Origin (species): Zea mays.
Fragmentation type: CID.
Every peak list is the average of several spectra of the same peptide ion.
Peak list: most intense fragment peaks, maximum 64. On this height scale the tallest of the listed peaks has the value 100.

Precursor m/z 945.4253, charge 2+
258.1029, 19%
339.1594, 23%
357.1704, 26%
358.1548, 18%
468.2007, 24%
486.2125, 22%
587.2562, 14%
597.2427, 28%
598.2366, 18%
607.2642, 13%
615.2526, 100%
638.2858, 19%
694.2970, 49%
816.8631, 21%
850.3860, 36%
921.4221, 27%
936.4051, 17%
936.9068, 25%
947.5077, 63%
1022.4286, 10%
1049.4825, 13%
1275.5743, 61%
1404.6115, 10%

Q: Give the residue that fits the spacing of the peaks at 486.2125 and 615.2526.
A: The gap comes to 129.0401. The residue that fits is glutamate (E), residue mass 129.0426.

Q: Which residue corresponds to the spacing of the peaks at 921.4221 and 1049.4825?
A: gap=128.0604; residue=glutamine (Q); residue mass=128.0586

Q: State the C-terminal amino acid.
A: That is lysine (K).

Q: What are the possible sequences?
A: EQVEEPEQAGVSMEEAK (confidence 0.99)

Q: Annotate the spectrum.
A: b5 (615.2526), y12 (1275.5743), y6 (694.2970), y8 (850.3860), b5-H2O (597.2427), y9 (921.4221), b3 (357.1704), precursor-NH3 2+ (936.9068), b4-H2O (468.2007), b3-H2O (339.1594), b4 (486.2125), y15 2+ (816.8631), y12 2+ (638.2858), b2 (258.1029), b5-H2O M+1 (598.2366), VEE internal (358.1548), precursor-H2O 2+ (936.4051), a5 (587.2562), y10 (1049.4825), y5 (607.2642), b9-H2O (1022.4286), y13 (1404.6115)

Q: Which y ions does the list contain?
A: y5, y6, y8, y9, y10, y12, y13 and y15.

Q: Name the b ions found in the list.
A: b2, b3, b4 and b5.

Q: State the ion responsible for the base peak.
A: That's b5 at m/z 615.2526, in other words the first 5 residues (EQVEE), charge 1+.